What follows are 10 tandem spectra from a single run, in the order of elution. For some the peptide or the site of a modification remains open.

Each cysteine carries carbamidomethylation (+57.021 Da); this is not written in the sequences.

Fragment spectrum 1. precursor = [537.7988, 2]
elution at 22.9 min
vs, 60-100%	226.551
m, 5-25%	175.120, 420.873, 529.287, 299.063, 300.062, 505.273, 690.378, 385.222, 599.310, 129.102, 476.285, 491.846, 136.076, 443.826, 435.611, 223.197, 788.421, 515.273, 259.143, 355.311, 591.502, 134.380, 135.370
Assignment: RLDVDVTTR, probability 90%
Intensity explained: 27%; Stretches of unproven order: R1-D3, V4-D5, V6-T8
Fragment matches:
  175.120 y1
  259.143 y2-17
  385.222 b3
  476.285 y4
  529.287 precursor-17^2+
  599.310 b5
  690.378 y6

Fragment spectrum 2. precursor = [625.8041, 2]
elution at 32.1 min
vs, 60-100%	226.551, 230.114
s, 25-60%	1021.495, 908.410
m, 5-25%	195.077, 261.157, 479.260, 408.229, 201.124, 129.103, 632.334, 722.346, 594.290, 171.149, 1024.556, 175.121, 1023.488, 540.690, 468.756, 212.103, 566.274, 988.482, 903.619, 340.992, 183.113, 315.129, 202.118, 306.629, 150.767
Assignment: TQLGEQDAFGGK, probability 99%
Intensity explained: 52%; Stretches of unproven order: T1-Q2, G4-E5, G10-K12
Fragment matches:
  129.103 y1-18
  202.118 a2
  212.103 b2-18
  230.114 b2
  261.157 y3
  315.129 internal GEQ
  408.229 y4
  479.260 y5
  566.274 y11-18^2+
  594.290 y6
  722.346 y7
  908.410 y9
  1021.495 y10

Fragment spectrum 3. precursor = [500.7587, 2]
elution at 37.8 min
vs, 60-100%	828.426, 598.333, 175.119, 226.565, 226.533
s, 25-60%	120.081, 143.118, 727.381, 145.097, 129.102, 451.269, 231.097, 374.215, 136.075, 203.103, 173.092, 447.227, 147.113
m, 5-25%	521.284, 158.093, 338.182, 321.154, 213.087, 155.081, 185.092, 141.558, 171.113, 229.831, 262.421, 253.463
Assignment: ATTEFIYR, probability 99%
Intensity explained: 62%; Stretches of unproven order: A1-T2
Fragment matches:
  120.081 immonium F
  136.075 immonium Y
  145.097 a2
  155.081 b2-18
  158.093 y1-17
  173.092 b2
  175.119 y1
  185.092 internal TT-18
  203.103 internal TT
  213.087 internal TE-18
  231.097 internal TE
  321.154 y2-17
  338.182 y2
  451.269 y3
  598.333 y4
  727.381 y5
  828.426 y6

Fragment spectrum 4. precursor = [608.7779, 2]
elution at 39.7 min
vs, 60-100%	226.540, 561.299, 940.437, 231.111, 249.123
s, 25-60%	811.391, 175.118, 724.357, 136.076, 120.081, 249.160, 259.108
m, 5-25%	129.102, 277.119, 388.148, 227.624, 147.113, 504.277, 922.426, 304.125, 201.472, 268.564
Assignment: EFESYGSIER, probability 99%
Intensity explained: 66%; Protein: RRM domain-containing protein (FOMPIDRAFT_1135839, S8F3U4); Stretches of unproven order: E1-F2, S7-E9
Fragment matches:
  120.081 immonium F
  136.076 immonium Y
  175.118 y1
  249.123 a2
  259.108 b2-18
  277.119 b2
  388.148 b3-18
  504.277 y4
  561.299 y5
  724.357 y6
  811.391 y7
  922.426 y8-18
  940.437 y8

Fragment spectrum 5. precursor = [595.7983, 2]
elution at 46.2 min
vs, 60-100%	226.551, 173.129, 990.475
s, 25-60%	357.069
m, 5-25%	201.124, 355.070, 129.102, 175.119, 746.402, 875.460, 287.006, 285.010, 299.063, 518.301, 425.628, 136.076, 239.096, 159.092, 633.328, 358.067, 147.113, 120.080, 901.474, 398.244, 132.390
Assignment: TVDELDTLER, probability 99%
Intensity explained: 45%; Protein: Tr-type G domain-containing protein (FOMPIDRAFT_1052102, S8DYU7); Stretches of unproven order: T1-V2, T7-E9
Fragment matches:
  173.129 a2
  175.119 y1
  201.124 b2
  518.301 y4
  633.328 y5
  746.402 y6
  875.460 y7
  990.475 y8

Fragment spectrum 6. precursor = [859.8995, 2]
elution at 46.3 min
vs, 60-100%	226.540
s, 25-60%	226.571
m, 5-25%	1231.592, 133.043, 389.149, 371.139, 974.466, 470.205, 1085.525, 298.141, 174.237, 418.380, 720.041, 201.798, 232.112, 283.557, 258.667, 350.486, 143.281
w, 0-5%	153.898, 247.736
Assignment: EVCVEQLGDEEGGAVK, probability 60%
Fragment matches:
  133.043 immonium C(cam)
  371.139 b3-18
  389.149 b3
  470.205 b4-18
  974.466 y10
  1085.525 y11-17
  1231.592 y12

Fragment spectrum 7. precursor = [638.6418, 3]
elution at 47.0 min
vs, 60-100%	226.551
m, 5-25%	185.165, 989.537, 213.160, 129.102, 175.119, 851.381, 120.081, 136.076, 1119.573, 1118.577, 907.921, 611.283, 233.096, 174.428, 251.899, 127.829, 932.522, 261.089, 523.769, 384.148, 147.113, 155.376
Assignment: VLMEYCEGGSLESVGKR, probability 90%
Intensity explained: 40%; Protein: mitogen-activated protein kinase kinase (FOMPIDRAFT_1024909, S8DXH5); Stretches of unproven order: M3-C6, G9-K16
Fragment matches:
  136.076 immonium Y
  175.119 y1
  185.165 a2
  213.160 b2
  851.381 y15^2+
  907.921 y16^2+
  932.522 y9
  989.537 y10
  1118.577 y11
  1119.573 y11 iso1

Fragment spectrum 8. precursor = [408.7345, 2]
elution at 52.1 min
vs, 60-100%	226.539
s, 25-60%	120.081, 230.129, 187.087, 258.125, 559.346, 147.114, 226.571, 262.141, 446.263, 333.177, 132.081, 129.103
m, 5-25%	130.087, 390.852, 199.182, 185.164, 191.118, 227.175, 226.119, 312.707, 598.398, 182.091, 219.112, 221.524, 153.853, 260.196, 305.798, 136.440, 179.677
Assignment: AWLLADK, probability 99%
Intensity explained: 43%; Stretches of unproven order: A1-W2
Fragment matches:
  129.103 y1-18
  130.087 y1-17
  147.114 y1
  230.129 a2
  258.125 b2
  262.141 y2
  333.177 y3
  446.263 y4
  559.346 y5

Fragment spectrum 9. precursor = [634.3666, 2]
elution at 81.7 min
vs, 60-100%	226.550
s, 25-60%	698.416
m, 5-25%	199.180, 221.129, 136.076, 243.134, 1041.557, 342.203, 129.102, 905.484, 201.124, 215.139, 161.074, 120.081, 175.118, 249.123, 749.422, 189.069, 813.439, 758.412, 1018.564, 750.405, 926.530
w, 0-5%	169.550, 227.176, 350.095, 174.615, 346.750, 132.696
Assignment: LLDIDPIEIAR, probability 99%
Intensity explained: 29%; Stretches of unproven order: P6-A10
Fragment matches:
  175.118 y1
  199.180 a2
  227.176 b2
  342.203 b3
  698.416 y6
  813.439 y7
  926.530 y8
  1041.557 y9

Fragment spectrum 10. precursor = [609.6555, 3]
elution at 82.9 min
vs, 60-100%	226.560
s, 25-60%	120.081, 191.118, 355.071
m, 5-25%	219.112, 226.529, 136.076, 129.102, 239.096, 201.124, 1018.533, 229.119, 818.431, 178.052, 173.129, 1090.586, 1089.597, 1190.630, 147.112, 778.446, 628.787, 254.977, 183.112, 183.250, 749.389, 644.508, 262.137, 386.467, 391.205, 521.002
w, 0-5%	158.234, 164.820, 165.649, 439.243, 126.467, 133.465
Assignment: AFLSAFTASLAEEVKDK, probability 90%
Intensity explained: 37%; Protein: Very-long-chain 3-oxoacyl-CoA reductase (FOMPIDRAFT_158220, S8F3G4); Stretches of unproven order: A1-F2, L3-F6, S9-L10, A11-K15
Fragment matches:
  120.081 immonium F
  129.102 y1-18
  147.112 y1
  191.118 a2
  219.112 b2
  262.137 y2
  818.431 y7
  1018.533 y9
  1089.597 y10
  1190.630 y11

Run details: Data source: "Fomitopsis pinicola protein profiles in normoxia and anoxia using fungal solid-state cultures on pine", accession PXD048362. Source organism: Fomitopsis pinicola. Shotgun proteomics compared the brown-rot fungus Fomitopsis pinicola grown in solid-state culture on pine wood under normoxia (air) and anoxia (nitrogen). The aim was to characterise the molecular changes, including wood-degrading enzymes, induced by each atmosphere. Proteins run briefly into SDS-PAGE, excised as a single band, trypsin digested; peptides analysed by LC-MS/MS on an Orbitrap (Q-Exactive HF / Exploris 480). The proteins underwent trypsin digestion. Instrument of acquisition: Orbitrap Exploris 480.